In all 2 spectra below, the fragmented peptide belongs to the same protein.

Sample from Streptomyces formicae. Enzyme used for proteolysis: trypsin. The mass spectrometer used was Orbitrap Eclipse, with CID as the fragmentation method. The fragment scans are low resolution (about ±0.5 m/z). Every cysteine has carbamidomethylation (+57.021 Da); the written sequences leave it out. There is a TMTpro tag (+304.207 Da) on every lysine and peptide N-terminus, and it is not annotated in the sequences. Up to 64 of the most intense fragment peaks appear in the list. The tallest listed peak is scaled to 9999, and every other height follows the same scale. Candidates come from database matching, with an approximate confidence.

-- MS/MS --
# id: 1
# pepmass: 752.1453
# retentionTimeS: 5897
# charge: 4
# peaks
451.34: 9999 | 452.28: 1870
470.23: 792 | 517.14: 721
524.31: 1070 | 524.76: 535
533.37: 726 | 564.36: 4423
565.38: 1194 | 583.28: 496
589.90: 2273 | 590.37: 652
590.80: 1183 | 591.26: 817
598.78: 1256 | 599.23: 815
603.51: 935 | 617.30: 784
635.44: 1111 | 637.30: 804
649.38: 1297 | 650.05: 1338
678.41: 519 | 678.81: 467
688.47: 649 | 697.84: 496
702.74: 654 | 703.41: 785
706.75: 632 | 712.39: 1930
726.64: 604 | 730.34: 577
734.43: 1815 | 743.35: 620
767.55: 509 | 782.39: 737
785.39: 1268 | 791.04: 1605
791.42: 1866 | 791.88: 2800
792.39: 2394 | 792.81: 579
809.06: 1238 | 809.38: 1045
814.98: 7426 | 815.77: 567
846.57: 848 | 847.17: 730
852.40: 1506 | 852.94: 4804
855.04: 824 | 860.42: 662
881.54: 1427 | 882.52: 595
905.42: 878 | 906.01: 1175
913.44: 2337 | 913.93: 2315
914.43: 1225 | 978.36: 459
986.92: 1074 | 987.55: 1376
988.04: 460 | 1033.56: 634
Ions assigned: y1 at 451.34 | y1 13C at 452.28 | y2 at 564.36 | y2 13C at 565.38 | y3 at 635.44 | y4-H2O at 688.47 | y10 2+ at 712.39 | b4 at 782.39 | b12 2+ at 791.88 | y13 2+ at 855.04 | b5 at 881.54 | b5 13C at 882.52 | y14 2+ at 905.42 | b14 2+ at 913.44 | b15 2+ at 986.92 | y7 at 1033.56
Suggested sequence: YENAVTTLTDAVNEFPDDAALK (0.99)

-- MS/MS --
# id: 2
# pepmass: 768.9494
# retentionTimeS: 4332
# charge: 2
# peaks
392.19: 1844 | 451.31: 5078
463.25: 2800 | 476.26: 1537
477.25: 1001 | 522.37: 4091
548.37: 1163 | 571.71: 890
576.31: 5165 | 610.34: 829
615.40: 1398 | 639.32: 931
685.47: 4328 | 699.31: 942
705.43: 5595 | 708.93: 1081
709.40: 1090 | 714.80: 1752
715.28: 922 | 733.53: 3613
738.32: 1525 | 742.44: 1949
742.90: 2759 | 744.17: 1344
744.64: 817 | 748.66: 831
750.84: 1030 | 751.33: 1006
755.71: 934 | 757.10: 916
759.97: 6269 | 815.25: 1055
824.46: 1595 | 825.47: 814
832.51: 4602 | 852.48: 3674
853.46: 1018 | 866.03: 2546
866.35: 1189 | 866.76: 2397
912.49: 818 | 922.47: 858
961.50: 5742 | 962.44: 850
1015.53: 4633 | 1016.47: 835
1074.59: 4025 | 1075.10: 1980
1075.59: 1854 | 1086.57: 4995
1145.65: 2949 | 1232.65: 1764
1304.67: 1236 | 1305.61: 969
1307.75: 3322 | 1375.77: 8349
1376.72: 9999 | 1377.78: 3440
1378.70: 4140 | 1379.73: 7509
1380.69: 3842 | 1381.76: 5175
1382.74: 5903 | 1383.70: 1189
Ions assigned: b1 at 392.19 | y1 at 451.31 | b2 at 463.25 | y2 at 522.37 | a3 at 548.37 | b3 at 576.31 | y3 at 685.47 | b4 at 705.43 | p-H2O 2+ at 759.97 | a5 at 824.46 | y4 at 832.51 | b5 at 852.48 | b5 13C at 853.46 | y5 at 961.50 | y5 13C at 962.44 | b6 at 1015.53 | b6 13C at 1016.47 | y6 at 1074.59 | b7 at 1086.57 | y7 at 1145.65
Suggested sequence: SAIEFYAK (0.99)

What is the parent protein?
TPR repeat protein (KY5_0532, A0A291Q1E2).

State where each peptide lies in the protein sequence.
YENAVTTLTDAVNEFPDDAALK (102-123), SAIEFYAK (161-168).

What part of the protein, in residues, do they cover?
covered=30; length=174 residues; coverage=17%